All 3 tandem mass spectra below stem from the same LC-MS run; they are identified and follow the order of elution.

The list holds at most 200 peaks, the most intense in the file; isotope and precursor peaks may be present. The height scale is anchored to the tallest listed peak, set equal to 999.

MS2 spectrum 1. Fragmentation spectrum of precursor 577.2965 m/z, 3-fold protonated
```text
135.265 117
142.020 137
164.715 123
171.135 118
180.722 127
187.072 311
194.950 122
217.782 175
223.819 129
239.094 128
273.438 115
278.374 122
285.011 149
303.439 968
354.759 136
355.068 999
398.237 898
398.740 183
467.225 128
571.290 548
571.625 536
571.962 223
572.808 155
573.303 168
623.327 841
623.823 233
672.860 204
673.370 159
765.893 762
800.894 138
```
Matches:
1. QAGEVTYADAHKQRR, 0.90
Precursor mass error: +1.2 ppm; Neutral mass: 1728.868 Da; Order taken from the database: Q1-A2, G3-E4, Y7-D9, A10-R15
Assignments: [(398.24, "y(6)++"), (572.81, "y(9)++"), (623.33, "y(10)++"), (672.86, "y(11)++"), (765.89, "y(13)++"), (467.23, "b(5)-H2O+"), (571.29, "prec-H2O+++"), (187.07, "internal-GE"), (398.74, "y(6)++ 13C"), (571.63, "prec-H2O+++ 13C"), (571.96, "prec-H2O+++ 13C2"), (623.82, "y(10)++ 13C")]

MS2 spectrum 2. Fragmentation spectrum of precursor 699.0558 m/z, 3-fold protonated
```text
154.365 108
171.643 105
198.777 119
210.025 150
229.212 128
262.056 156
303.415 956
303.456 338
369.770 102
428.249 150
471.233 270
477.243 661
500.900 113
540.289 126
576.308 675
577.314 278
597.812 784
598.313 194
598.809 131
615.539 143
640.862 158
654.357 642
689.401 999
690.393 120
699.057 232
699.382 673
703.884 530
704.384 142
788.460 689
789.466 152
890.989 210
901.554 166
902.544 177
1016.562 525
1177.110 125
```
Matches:
1. DAKLDKSAIHDIVLVGGSTR, 0.90
Precursor mass error: +1.1 ppm; Neutral mass: 2094.146 Da; Order taken from the database: D1-K3, D5-H10, G16-R20
Assignments: [(477.24, "y(5)+"), (576.31, "y(6)+"), (689.40, "y(7)+"), (788.46, "y(8)+"), (901.55, "y(9)+"), (1016.56, "y(10)+"), (890.99, "y(17)++"), (428.25, "b(4)+"), (540.29, "b(10)++"), (597.81, "b(11)++"), (654.36, "b(12)++"), (703.88, "b(13)++"), (699.06, "prec+++"), (577.31, "y(6)+ 13C"), (598.31, "b(11)++ 13C"), (598.81, "b(11)++ 13C2"), (704.38, "b(13)++ 13C"), (789.47, "y(8)+ 13C")]

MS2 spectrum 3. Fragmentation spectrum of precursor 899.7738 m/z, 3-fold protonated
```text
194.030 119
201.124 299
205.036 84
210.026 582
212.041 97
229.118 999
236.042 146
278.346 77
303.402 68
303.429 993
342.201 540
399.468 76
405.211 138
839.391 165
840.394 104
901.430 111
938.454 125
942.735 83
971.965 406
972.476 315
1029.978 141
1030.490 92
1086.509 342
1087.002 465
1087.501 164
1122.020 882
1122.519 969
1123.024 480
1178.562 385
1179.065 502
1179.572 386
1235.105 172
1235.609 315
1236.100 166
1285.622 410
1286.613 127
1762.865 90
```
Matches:
1. VEIIANDQGNRTTPSYVAFTESER, 0.90
Precursor mass error: -1.7 ppm; Neutral mass: 2696.300 Da; Order taken from the database: V1-E2, N6-D7, Q8-Y16, A18-R24
Assignments: [(839.39, "y(7)+"), (938.45, "y(8)+"), (971.97, "y(17)++"), (1086.51, "y(19)++"), (1122.02, "y(20)++"), (1178.56, "y(21)++"), (1235.11, "y(22)++"), (229.12, "b(2)+"), (342.20, "b(3)+"), (201.12, "a(2)+"), (840.39, "y(7)+ 13C"), (1087.00, "y(19)++ 13C"), (1087.50, "y(19)++ 13C2"), (1122.52, "y(20)++ 13C"), (1123.02, "y(20)++ 13C2"), (1179.07, "y(21)++ 13C"), (1179.57, "y(21)++ 13C2"), (1235.61, "y(22)++ 13C"), (1236.10, "y(22)++ 13C2")]

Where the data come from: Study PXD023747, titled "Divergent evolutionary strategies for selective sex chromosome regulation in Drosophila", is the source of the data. Species: Drosophila virilis. The study asks how the dosage compensation complex selects X-chromosome binding sites in Drosophila virilis compared with D. melanogaster. FLAG-tagged virilis MSL2 was affinity-purified and its interacting proteins identified by label-free mass spectrometry against FLAG-only control pull-downs, with 4 biological replicates each. Conditions of this sample: treatment: FLAG pull-down of MSL2vir-FLAG; extract: anti-FLAG affinity purification, on-bead tryptic digest. Enzyme used for proteolysis: trypsin. Run on Q Exactive HF, fragmented with HCD.